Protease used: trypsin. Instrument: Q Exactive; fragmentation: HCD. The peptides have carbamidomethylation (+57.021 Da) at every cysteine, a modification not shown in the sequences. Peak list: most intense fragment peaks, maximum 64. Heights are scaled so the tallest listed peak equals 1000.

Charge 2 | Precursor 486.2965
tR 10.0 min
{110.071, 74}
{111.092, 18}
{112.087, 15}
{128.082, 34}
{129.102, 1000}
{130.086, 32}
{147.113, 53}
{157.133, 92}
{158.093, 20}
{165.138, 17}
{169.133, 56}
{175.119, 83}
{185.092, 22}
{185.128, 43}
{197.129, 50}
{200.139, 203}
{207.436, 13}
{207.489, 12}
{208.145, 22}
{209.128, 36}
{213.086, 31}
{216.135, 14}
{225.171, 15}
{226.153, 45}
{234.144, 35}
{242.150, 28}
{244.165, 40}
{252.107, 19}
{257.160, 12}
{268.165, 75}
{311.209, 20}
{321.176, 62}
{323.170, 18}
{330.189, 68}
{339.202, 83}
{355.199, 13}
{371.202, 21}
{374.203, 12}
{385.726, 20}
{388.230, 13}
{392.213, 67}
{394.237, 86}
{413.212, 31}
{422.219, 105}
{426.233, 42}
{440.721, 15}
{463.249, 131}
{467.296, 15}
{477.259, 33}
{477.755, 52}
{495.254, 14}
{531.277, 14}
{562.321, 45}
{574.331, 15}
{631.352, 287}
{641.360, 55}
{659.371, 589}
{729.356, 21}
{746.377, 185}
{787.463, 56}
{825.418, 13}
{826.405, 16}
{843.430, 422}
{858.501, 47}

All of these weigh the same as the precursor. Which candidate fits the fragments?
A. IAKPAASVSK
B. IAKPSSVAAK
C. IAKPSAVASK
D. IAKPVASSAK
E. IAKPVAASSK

Which one? E, IAKPVAASSK. Matched ions (b and y): 9 for A, 8 for B, 9 for C, 10 for D and 12 for E.

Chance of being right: 0.99
Explained peaks: y1-H2O (129.102); y1-NH3 (130.086); y1 (147.113); a2 (157.133); b2 (185.128); y2-H2O (216.135); y2 (234.144); int(VAA) (242.150); int(PVA) (268.165); y3 (321.176); y7(2+) (330.189); int(PVAA) (339.202); y4-H2O (374.203); y8-NH3(2+) (385.726); y4 (392.213); y8(2+) (394.237); int(PVAAS) (426.233); y5 (463.249); y6 (562.321); y7-H2O (641.360); y7 (659.371); y8 (787.463); y9 (858.501)